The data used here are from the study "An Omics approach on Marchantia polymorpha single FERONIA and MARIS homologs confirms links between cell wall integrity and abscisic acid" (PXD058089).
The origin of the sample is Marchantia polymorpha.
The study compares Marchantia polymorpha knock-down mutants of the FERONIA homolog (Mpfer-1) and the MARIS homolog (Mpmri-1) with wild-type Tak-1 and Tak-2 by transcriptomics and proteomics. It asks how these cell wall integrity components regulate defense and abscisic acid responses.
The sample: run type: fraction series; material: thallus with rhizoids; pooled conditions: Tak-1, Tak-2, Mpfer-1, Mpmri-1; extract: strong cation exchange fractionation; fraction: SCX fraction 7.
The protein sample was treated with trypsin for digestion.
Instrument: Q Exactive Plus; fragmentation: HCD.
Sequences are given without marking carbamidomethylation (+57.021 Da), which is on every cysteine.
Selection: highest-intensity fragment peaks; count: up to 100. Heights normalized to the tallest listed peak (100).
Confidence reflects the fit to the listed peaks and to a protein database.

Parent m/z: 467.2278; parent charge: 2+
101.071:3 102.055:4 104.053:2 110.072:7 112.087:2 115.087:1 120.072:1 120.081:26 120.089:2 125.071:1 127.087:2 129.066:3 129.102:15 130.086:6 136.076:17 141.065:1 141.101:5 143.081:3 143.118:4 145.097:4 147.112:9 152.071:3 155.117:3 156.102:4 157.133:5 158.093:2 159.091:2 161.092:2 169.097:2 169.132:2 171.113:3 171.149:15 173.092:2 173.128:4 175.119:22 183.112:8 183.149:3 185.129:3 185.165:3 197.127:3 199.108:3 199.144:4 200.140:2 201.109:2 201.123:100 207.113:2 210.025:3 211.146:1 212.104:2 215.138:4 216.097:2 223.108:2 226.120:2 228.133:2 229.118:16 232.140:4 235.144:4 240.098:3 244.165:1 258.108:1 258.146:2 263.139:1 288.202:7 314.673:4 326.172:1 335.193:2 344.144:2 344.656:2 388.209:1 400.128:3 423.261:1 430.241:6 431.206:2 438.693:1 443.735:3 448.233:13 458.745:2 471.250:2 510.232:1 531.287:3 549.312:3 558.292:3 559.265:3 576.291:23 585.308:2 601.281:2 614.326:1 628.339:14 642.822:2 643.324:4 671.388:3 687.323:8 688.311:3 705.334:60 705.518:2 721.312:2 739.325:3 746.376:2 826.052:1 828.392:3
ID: DIEQCIR [0.98]
PTMs: only the fixed ones; Error: +2.7 ppm; Share of listed intensity explained: 48%; Backbone bonds with an ion: 5 of 6; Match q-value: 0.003; Protein: Adenosine kinase (AXG93_48s1130, A0A176VX86); Residues: 319-325
Identified fragments: a2+ = 201.123, y5+ = 705.334, y4+ = 576.291, y1+ = 175.119, b2+ = 229.118, y3+ = 448.233, y5-H2O+ = 687.323, y2+ = 288.202, immonium E = 102.055, internal EQ-H2O = 240.098, immonium Q = 101.071, y5-NH3+ = 688.311, y4-NH3+ = 559.265, y1-NH3+ = 158.093, immonium R-NH3 = 112.087, y5-NH3++ = 344.656, y3-NH3+ = 431.206, internal EQ = 258.108